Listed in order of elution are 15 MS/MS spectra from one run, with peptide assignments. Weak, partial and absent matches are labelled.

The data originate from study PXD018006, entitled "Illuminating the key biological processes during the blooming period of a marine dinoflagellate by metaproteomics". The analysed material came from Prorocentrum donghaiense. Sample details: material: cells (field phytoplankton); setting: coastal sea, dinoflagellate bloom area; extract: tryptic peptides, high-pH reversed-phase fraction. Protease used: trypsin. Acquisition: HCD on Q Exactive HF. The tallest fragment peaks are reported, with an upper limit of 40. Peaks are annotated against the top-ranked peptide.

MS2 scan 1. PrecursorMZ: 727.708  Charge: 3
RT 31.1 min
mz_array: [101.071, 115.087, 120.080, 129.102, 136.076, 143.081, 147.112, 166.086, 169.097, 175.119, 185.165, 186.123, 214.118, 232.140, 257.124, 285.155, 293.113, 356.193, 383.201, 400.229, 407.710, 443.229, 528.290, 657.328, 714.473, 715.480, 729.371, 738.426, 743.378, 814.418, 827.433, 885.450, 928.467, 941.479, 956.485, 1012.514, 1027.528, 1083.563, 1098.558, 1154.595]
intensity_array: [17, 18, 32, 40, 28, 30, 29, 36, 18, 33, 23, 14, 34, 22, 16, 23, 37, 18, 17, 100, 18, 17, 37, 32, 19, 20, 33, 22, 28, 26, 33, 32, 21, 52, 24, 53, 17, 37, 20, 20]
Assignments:
m/z 175.119: y1
m/z 232.140: y2
m/z 400.229: y4
m/z 528.290: y5
m/z 657.328: y6
m/z 827.433: y8
m/z 941.479: y9
m/z 1012.514: y10
m/z 1083.563: y11
m/z 1154.595: y12
m/z 743.378: b9
m/z 814.418: b10
m/z 407.710: b10++
m/z 885.450: b11
m/z 443.229: b11++
m/z 956.485: b12
m/z 1027.528: b13
m/z 1098.558: b14
m/z 383.201: y4-NH3
m/z 115.087: int(AA-CO)
m/z 143.081: int(AA)
m/z 169.097: int(PA)
m/z 186.123: int(NV-CO)
m/z 214.118: int(NV)
m/z 257.124: int(AAN)
m/z 285.155: int(ANV)
m/z 356.193: int(AANV)
m/z 101.071: imm Q
Best candidate: RASSGGVGAAAAAAAANVAEQPAGR, 0.99
Modifications: none; Calculated monoisotopic mass: 2180.1046 Da; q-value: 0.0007; Order taken from the database: R1-A9, V18-A19, P22-A23

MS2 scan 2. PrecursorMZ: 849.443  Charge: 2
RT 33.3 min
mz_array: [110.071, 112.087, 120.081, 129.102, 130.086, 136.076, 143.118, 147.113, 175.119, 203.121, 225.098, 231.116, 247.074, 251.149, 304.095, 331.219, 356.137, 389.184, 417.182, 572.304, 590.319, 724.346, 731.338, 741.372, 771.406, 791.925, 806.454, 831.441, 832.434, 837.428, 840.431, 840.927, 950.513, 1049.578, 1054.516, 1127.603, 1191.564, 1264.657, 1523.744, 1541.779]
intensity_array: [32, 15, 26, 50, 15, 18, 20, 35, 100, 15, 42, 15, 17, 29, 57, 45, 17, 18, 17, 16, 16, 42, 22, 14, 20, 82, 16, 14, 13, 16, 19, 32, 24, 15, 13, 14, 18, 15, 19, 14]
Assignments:
m/z 175.119: y1
m/z 331.219: y2
m/z 741.372: y6
m/z 791.925: y14++
m/z 247.074: b2
m/z 304.095: b3
m/z 417.182: b4
m/z 731.338: b7
m/z 724.346: y6-NH3
m/z 837.428: y7-NH3
m/z 950.513: y8-NH3
m/z 1049.578: y9-NH3
m/z 389.184: a4
m/z 840.431: precursor-H2O++
m/z 840.927: precursor-NH3++
m/z 225.098: int(HS)
m/z 110.071: imm H
m/z 112.087: imm R-NH3
Best candidate: DMGISQVLIGHSERR, 0.99
Modifications: none; Calculated monoisotopic mass: 1696.8679 Da; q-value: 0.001; Order taken from the database: S5-V7, G10-E13

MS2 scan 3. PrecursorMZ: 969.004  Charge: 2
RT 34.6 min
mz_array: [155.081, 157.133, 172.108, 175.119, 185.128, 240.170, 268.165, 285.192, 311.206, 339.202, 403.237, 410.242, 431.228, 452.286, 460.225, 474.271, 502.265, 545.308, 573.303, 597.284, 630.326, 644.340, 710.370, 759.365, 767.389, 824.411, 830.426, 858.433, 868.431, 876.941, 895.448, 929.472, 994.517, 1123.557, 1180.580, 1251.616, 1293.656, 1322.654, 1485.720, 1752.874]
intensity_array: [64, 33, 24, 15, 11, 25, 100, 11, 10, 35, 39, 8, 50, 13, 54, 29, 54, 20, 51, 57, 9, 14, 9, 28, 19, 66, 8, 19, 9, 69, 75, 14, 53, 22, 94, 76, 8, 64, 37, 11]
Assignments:
m/z 175.119: y1
m/z 460.225: y4
m/z 597.284: y5
m/z 710.370: y6
m/z 767.389: y7
m/z 824.411: y8
m/z 895.448: y9
m/z 994.517: y10
m/z 1123.557: y11
m/z 1180.580: y12
m/z 1251.616: y13
m/z 1322.654: y14
m/z 1485.720: y15
m/z 1752.874: y18
m/z 876.941: y18++
m/z 185.128: b2
m/z 339.202: b4
m/z 452.286: b5
m/z 868.431: y18-NH3++
m/z 157.133: a2
m/z 311.206: a4
m/z 155.081: int(PG)
m/z 268.165: int(IPG)
m/z 431.228: int(PGLY)
m/z 502.265: int(PGLYA)
m/z 573.303: int(PGLYAA)
Best candidate: AIPGLYAAGEVAGGIHGNNR, 0.99
Modifications: none; Calculated monoisotopic mass: 1935.9915 Da; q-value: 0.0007; Order taken from the database: A1-I2, P3-G4, G17-N19

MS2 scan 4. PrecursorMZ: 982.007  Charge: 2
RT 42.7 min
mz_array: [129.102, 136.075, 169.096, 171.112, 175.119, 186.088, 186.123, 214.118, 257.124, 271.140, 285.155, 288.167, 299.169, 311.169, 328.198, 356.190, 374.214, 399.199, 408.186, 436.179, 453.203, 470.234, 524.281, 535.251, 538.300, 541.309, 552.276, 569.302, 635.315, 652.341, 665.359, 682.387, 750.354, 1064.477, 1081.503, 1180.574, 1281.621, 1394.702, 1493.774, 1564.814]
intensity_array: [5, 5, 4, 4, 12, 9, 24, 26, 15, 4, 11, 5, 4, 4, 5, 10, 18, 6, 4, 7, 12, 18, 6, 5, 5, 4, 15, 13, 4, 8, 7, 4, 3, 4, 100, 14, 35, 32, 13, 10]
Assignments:
m/z 175.119: y1
m/z 374.214: y3
m/z 750.354: y6
m/z 1081.503: y9
m/z 1180.574: y10
m/z 1281.621: y11
m/z 214.118: b2
m/z 285.155: b3
m/z 682.387: b7
m/z 1064.477: y9-NH3
m/z 665.359: b7-NH3
m/z 186.123: a2
m/z 169.096: int(PA)
m/z 171.112: int(VA)
m/z 271.140: int(AQA)
m/z 299.169: int(VAQ)
m/z 136.075: imm Y
Best candidate: NVAQAVVTVPAYFNDAQR, 0.90
Modifications: none; Calculated monoisotopic mass: 1961.9959 Da; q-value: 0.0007; Order taken from the database: N1-V2, Q4-V7, P10-Y12, F13-D15, A16-Q17

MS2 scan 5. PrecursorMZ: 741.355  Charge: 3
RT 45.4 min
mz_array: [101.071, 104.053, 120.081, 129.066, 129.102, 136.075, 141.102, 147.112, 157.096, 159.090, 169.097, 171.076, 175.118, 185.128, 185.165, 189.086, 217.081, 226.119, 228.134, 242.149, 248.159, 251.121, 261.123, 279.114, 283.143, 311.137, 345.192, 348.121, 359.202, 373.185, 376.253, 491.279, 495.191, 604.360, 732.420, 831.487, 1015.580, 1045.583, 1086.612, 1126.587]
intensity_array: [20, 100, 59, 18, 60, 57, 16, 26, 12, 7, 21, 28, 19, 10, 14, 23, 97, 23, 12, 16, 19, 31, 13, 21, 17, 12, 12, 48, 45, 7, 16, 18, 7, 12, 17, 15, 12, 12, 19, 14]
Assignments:
m/z 147.112: y1
m/z 248.159: y2
m/z 376.253: y3
m/z 491.279: y4
m/z 604.360: y5
m/z 732.420: y6
m/z 831.487: y7
m/z 1045.583: y9
m/z 217.081: b2
m/z 348.121: b3
m/z 495.191: b4
m/z 129.102: y1-H2O
m/z 189.086: a2
m/z 129.066: int(AG)
m/z 141.102: int(PA-CO)
m/z 169.097: int(PA)
m/z 226.119: int(PAG)
m/z 228.134: int(VQ)
m/z 242.149: int(QI)
m/z 251.121: int(MF-CO)
m/z 261.123: int(YP)
m/z 279.114: int(MF)
m/z 283.143: int(FY-CO)
m/z 311.137: int(FY)
m/z 373.185: int(PAGF)
m/z 101.071: imm Q
m/z 104.053: imm M
m/z 120.081: imm F
m/z 136.075: imm Y
Best candidate: TDMFYPAGFM[Oxidation]DVVQIDKTK, 0.99
Modifications: oxidation on M10; Calculated monoisotopic mass: 2221.0435 Da; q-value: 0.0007; Order taken from the database: T1-D2, Y5-M10, D11-V12

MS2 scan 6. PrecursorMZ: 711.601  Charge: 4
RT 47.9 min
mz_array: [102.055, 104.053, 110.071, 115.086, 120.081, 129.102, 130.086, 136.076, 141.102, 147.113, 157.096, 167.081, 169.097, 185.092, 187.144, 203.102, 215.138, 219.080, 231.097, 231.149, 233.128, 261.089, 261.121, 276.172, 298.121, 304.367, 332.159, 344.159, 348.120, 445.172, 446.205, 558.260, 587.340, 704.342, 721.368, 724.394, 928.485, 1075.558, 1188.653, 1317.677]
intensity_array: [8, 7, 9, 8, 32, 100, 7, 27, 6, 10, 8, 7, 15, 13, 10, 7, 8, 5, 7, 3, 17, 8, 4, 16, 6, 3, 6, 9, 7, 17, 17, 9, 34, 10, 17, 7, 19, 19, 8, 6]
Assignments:
m/z 147.113: y1
m/z 587.340: y5
m/z 724.394: y6
m/z 928.485: y8
m/z 1075.558: y9
m/z 1188.653: y10
m/z 1317.677: y11
m/z 276.172: b2
m/z 721.368: b6
m/z 129.102: y1-H2O
m/z 130.086: y1-NH3
m/z 704.342: b6-NH3
m/z 141.102: int(PA-CO)
m/z 157.096: int(PS-CO)
m/z 167.081: int(PS-H2O)
m/z 169.097: int(PA)
m/z 185.092: int(PS)
m/z 187.144: int(TL-CO)
m/z 203.102: int(TE-CO)
m/z 215.138: int(TL)
m/z 219.080: int(SM)
m/z 231.097: int(TE)
m/z 233.128: int(PY-CO)
m/z 261.089: int(ME)
m/z 261.121: int(PY)
m/z 332.159: int(PAY)
m/z 348.120: int(SME)
m/z 445.172: int(EPSM)
m/z 446.205: int(PAYN)
m/z 558.260: int(PSMEI)
m/z 102.055: imm E
m/z 104.053: imm M
m/z 110.071: imm H
m/z 120.081: imm F
m/z 136.076: imm Y
Best candidate: FKPAYNPYTEPSMEIFGFHPTLEK, 0.90
Modifications: none; Calculated monoisotopic mass: 2842.3676 Da; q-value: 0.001; Order taken from the database: F1-K2, P3-N6, P7-M13, G17-F18, P20-E23

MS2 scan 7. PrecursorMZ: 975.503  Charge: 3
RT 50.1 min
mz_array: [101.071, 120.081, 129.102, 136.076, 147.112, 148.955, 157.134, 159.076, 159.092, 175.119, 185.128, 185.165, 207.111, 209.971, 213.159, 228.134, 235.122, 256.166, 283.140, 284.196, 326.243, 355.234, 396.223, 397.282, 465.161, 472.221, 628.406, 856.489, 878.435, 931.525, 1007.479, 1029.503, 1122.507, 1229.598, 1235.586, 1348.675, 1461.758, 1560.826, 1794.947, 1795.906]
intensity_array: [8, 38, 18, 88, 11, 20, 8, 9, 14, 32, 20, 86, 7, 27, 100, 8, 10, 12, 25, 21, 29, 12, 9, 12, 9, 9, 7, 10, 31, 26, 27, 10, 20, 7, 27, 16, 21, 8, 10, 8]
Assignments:
m/z 175.119: y1
m/z 878.435: y7
m/z 1007.479: y8
m/z 1122.507: y9
m/z 1235.586: y10
m/z 1348.675: y11
m/z 1461.758: y12
m/z 1560.826: y13
m/z 1794.947: y15
m/z 213.159: b2
m/z 326.243: b3
m/z 397.282: b4
m/z 185.165: a2
m/z 157.134: int(LA-CO)
m/z 159.076: int(AS)
m/z 185.128: int(LA)
m/z 256.166: int(LAA)
m/z 284.196: int(VLA)
m/z 355.234: int(VLAA)
m/z 101.071: imm Q
m/z 136.076: imm Y
m/z 159.092: imm W
Best candidate: IVLAASM[Oxidation]WQNPHVLILDEPTNYLDR, 0.98
Modifications: oxidation on M7; Calculated monoisotopic mass: 2923.4902 Da; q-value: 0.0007; Order taken from the database: I1-V2, A5-N10, P11-H12, P19-D24

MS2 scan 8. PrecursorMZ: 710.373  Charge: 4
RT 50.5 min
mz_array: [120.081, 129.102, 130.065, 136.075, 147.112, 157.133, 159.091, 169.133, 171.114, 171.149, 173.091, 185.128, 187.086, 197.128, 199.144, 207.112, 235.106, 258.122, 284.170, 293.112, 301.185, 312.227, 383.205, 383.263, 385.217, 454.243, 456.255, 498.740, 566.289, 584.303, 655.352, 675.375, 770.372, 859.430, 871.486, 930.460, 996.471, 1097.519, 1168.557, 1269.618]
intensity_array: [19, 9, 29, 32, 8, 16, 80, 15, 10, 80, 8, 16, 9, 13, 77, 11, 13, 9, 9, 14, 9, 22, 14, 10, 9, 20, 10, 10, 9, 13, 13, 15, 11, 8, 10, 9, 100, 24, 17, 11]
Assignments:
m/z 147.112: y1
m/z 284.170: y2
m/z 385.217: y3
m/z 456.255: y4
m/z 655.352: y6
m/z 770.372: y7
m/z 996.471: y9
m/z 498.740: y9++
m/z 1097.519: y10
m/z 1168.557: y11
m/z 199.144: b2
m/z 312.227: b3
m/z 383.263: b4
m/z 675.375: b6
m/z 871.486: b8
m/z 129.102: y1-H2O
m/z 171.149: a2
m/z 157.133: int(IA-CO)
m/z 169.133: int(PV-CO)
m/z 171.114: int(IG)
m/z 173.091: int(TA)
m/z 185.128: int(IA)
m/z 197.128: int(PV)
m/z 207.112: int(AY-CO)
m/z 235.106: int(AY)
m/z 258.122: int(WA)
m/z 293.112: int(YE)
m/z 383.205: int(PVW)
m/z 454.243: int(PVWA)
m/z 136.075: imm Y
m/z 159.091: imm W
Best candidate: VVIAYEPVWAIGTGLTATPEDAQATHK, 0.70; else VVLAYEPVWAIGTGLTATPEDAQATHK, 0.30
Leucine and isoleucine cannot be told apart here.

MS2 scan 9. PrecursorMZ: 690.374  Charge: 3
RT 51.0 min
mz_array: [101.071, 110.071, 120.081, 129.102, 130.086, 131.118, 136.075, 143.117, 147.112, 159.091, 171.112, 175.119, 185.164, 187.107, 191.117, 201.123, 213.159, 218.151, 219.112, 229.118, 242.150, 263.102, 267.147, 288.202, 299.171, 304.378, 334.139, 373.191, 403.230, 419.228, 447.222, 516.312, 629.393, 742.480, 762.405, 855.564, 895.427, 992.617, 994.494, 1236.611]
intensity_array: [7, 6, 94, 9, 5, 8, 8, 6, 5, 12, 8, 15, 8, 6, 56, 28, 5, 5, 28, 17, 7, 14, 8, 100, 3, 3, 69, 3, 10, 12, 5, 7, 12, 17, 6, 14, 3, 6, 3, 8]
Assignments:
m/z 175.119: y1
m/z 288.202: y2
m/z 403.230: y3
m/z 516.312: y4
m/z 629.393: y5
m/z 742.480: y6
m/z 855.564: y7
m/z 992.617: y8
m/z 762.405: y14++
m/z 219.112: b2
m/z 334.139: b3
m/z 447.222: b4
m/z 191.117: a2
m/z 419.228: a4
m/z 185.164: int(IV-CO)
m/z 187.107: int(VS)
m/z 201.123: int(DI-CO)
m/z 213.159: int(IV)
m/z 229.118: int(DI)
m/z 263.102: int(FD)
m/z 110.071: imm H
m/z 120.081: imm F
Best candidate: AFDIVSGGTDNHLLLIDLR, 0.99
Modifications: none; Calculated monoisotopic mass: 2068.0953 Da; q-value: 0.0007; Order taken from the database: A1-F2, S6-N11

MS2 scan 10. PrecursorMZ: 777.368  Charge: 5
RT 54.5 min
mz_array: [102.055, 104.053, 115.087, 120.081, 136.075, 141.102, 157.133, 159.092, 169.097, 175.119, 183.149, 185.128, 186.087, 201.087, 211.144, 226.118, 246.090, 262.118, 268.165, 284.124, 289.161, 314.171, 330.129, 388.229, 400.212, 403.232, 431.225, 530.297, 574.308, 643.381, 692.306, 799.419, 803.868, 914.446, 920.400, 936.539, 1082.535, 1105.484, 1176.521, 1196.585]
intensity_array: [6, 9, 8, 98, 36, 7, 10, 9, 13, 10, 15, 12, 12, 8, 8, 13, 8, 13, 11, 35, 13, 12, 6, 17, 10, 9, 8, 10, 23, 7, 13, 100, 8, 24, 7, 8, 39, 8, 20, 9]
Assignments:
m/z 175.119: y1
m/z 289.161: y2
m/z 388.229: y3
m/z 574.308: y4
m/z 799.419: y6
m/z 400.212: y6++
m/z 914.446: y7
m/z 1082.535: y9
m/z 1196.585: y10
m/z 186.087: b2
m/z 692.306: b8
m/z 920.400: b10
m/z 1105.484: b12
m/z 1176.521: b13
m/z 803.868: b17++
m/z 141.102: int(AP-CO)
m/z 169.097: int(AP)
m/z 183.149: int(PI-CO)
m/z 201.087: int(AE)
m/z 211.144: int(PI)
m/z 226.118: int(PQ)
m/z 246.090: int(MN)
m/z 262.118: int(NF)
m/z 268.165: int(PIG)
m/z 284.124: int(PAD)
m/z 330.129: int(AEE)
m/z 431.225: int(PIGY)
m/z 530.297: int(PIGYV)
m/z 643.381: int(PIGYVL)
m/z 102.055: imm E
m/z 104.053: imm M
m/z 120.081: imm F
m/z 136.075: imm Y
m/z 159.092: imm W
Best candidate: ANSGHPGAPMGQAPIGYVLFAEEMNFNPADPQWVNR, 0.90
Modifications: none; Calculated monoisotopic mass: 3881.8042 Da; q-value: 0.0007; Order taken from the database: A1-N2, S3-A8, P9-M10, G11-Q12, P14-Y17, V18-F26, P28-A29, P31-Q32

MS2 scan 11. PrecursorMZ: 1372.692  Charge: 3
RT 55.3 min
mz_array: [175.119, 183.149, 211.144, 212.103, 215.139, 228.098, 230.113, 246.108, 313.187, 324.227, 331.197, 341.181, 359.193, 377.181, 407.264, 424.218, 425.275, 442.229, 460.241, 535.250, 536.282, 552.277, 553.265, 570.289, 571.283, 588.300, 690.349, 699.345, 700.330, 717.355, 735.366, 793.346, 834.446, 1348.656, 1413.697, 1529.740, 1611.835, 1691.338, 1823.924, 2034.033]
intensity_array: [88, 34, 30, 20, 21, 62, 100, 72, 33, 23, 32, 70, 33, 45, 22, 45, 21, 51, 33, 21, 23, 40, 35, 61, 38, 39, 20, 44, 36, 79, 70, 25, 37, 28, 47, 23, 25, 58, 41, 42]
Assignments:
m/z 175.119: y1
m/z 536.282: y4
m/z 834.446: y7
m/z 1611.835: y14
m/z 1823.924: y16
m/z 2034.033: y18
m/z 1413.697: y25++
m/z 1529.740: y27++
m/z 1691.338: y30++
m/z 246.108: b3
m/z 359.193: b4
m/z 460.241: b5
m/z 588.300: b6
m/z 735.366: b7
m/z 690.349: y12-H2O++
m/z 228.098: b3-H2O
m/z 341.181: b4-H2O
m/z 442.229: b5-H2O
m/z 570.289: b6-H2O
m/z 717.355: b7-H2O
m/z 331.197: a4
m/z 183.149: int(PI-CO)
m/z 211.144: int(PI)
m/z 212.103: int(PN)
m/z 215.139: int(IT)
m/z 230.113: int(TQ)
m/z 324.227: int(PIL)
m/z 377.181: int(TQF)
m/z 425.275: int(PILT)
Best candidate: TGSITQFPILTMPNDDITHPIPDLTGYITEGQIFVDR, 0.90
Modifications: none; Calculated monoisotopic mass: 4115.0561 Da; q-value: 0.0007; Order taken from the database: T1-S3, P8-L10, T11-M12, P13-H19, P20-I21, P22-D23, L24-E30, G31-I33, F34-D36

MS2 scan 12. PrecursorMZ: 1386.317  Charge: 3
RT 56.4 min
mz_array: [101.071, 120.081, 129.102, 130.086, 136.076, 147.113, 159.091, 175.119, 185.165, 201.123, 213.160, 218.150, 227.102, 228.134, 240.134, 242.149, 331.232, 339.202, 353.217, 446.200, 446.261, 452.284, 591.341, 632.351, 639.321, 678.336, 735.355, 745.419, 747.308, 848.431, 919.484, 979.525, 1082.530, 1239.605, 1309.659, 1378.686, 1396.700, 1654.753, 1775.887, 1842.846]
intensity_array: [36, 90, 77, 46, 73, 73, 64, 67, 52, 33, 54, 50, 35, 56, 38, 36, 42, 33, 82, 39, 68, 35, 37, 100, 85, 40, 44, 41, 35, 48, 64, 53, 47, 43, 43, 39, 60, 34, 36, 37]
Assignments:
m/z 147.113: y1
m/z 218.150: y2
m/z 331.232: y3
m/z 446.261: y4
m/z 632.351: y5
m/z 745.419: y6
m/z 979.525: y8
m/z 1239.605: y10
m/z 1654.753: y14
m/z 1842.846: y16
m/z 242.149: b3
m/z 339.202: b4
m/z 735.355: b7
m/z 848.431: b8
m/z 919.484: b9
m/z 1082.530: b10
m/z 1309.659: b12
m/z 1396.700: b13
m/z 129.102: y1-H2O
m/z 130.086: y1-NH3
m/z 201.123: y2-NH3
m/z 1378.686: b13-H2O
m/z 228.134: int(NL)
m/z 446.200: int(PSFN)
m/z 678.336: int(PHQMLA)
m/z 747.308: int(PSFNWD)
m/z 101.071: imm Q
m/z 120.081: imm F
m/z 136.076: imm Y
m/z 159.091: imm W
Best candidate: AAVPHQMLAYNLSPSFNWDTAGMTDAQMESFIWDLAK, 0.99
Modifications: none; Calculated monoisotopic mass: 4155.9169 Da; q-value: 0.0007; Order taken from the database: A1-V3, H5-M7, N11-L12, P14-A21, G22-M23, T24-Q27, M28-E29, S30-F31

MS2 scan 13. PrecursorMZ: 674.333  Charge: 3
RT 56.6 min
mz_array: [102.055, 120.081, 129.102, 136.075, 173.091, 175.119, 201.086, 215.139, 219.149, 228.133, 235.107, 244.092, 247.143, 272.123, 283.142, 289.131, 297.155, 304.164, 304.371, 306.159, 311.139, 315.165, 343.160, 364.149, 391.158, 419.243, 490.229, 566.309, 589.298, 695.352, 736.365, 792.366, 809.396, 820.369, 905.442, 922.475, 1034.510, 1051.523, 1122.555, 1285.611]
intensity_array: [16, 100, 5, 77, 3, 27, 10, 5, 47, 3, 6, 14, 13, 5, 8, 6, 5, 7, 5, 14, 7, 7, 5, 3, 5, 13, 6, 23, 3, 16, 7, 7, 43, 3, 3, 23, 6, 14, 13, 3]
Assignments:
m/z 175.119: y1
m/z 306.159: y2
m/z 419.243: y3
m/z 566.309: y4
m/z 695.352: y5
m/z 809.396: y6
m/z 922.475: y7
m/z 1051.523: y8
m/z 1122.555: y9
m/z 1285.611: y10
m/z 247.143: b2
m/z 490.229: b5
m/z 589.298: b6
m/z 736.365: b7
m/z 289.131: y2-NH3
m/z 792.366: y6-NH3
m/z 219.149: a2
m/z 173.091: int(AE-CO)
m/z 201.086: int(AE)
m/z 228.133: int(LN)
m/z 235.107: int(YA)
m/z 244.092: int(NE)
m/z 272.123: int(DGV)
m/z 283.142: int(FY-CO)
m/z 304.164: int(GVF)
m/z 311.139: int(FY)
m/z 343.160: int(VADG)
m/z 364.149: int(YAE)
m/z 391.158: int(NEF)
m/z 102.055: imm E
m/z 120.081: imm F
m/z 136.075: imm Y
Best candidate: FVADGVFYAELNEFLMR, 0.99
Modifications: none; Calculated monoisotopic mass: 2019.9764 Da; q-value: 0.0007; Order taken from the database: F1-V2, A3-G5

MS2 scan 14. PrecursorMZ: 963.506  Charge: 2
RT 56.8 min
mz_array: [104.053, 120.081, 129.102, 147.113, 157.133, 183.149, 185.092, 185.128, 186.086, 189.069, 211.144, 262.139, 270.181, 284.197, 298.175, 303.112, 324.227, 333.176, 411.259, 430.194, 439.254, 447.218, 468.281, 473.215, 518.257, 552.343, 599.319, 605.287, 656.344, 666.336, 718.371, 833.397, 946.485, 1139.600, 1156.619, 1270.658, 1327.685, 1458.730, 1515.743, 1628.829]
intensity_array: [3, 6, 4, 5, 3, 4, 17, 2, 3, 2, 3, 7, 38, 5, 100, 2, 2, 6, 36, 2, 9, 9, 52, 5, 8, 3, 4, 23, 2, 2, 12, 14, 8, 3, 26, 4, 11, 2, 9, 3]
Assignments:
m/z 147.113: y1
m/z 262.139: y2
m/z 333.176: y3
m/z 447.218: y4
m/z 518.257: y5
m/z 605.287: y6
m/z 718.371: y7
m/z 833.397: y8
m/z 946.485: y9
m/z 1156.619: y11
m/z 1270.658: y12
m/z 1327.685: y13
m/z 1458.730: y14
m/z 1515.743: y15
m/z 1628.829: y16
m/z 185.092: b2
m/z 298.175: b3
m/z 411.259: b4
m/z 468.281: b5
m/z 599.319: b6
m/z 656.344: b7
m/z 129.102: y1-H2O
m/z 430.194: y4-NH3
m/z 1139.600: y11-NH3
m/z 270.181: a3
m/z 157.133: int(AI-CO)
m/z 183.149: int(PL-CO)
m/z 185.128: int(AI)
m/z 186.086: int(AN)
m/z 189.069: int(GM)
m/z 211.144: int(PL)
m/z 284.197: int(ILG)
m/z 303.112: int(MGN)
m/z 324.227: int(PLL)
m/z 439.254: int(PLLD)
m/z 104.053: imm M
Best candidate: [Acetyl]-AAILGMGNPLLDISANADK, 0.99
Modifications: acetylation on the N-terminus; Calculated monoisotopic mass: 1924.9928 Da; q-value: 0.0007; Order taken from the database: A1-A2, P9-L10

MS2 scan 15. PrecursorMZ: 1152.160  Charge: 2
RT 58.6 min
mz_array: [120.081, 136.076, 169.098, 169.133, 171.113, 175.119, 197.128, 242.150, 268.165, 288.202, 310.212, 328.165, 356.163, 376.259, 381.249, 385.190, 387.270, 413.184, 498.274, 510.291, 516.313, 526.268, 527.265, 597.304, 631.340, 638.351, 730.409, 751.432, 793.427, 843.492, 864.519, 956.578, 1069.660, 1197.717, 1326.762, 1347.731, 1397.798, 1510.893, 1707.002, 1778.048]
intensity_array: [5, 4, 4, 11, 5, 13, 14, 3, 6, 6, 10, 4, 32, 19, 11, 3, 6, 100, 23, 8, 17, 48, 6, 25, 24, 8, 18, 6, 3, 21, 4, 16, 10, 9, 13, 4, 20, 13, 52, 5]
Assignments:
m/z 175.119: y1
m/z 288.202: y2
m/z 387.270: y3
m/z 516.313: y4
m/z 631.340: y5
m/z 730.409: y6
m/z 843.492: y7
m/z 956.578: y8
m/z 1069.660: y9
m/z 1197.717: y10
m/z 1326.762: y11
m/z 1397.798: y12
m/z 1510.893: y13
m/z 1707.002: y15
m/z 1778.048: y16
m/z 356.163: b3
m/z 413.184: b4
m/z 526.268: b5
m/z 597.304: b6
m/z 793.427: b8
m/z 1347.731: b13
m/z 328.165: a3
m/z 385.190: a4
m/z 498.274: a5
m/z 169.098: int(AP)
m/z 169.133: int(PV-CO)
m/z 171.113: int(LG)
m/z 197.128: int(PV)
m/z 242.150: int(QL)
m/z 268.165: int(APV)
m/z 310.212: int(PVL)
m/z 381.249: int(LAPV)
m/z 510.291: int(PVLAE)
m/z 638.351: int(PVLAEQ)
Best candidate: [Gln->pyro-Glu]-QMLGLAPVLAEQLLLVDEVIR, 0.99
Modifications: cyclisation to pyroglutamate on the N-terminus; Calculated monoisotopic mass: 2302.2970 Da; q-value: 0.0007; Order taken from the database: Q1-L3, P7-V8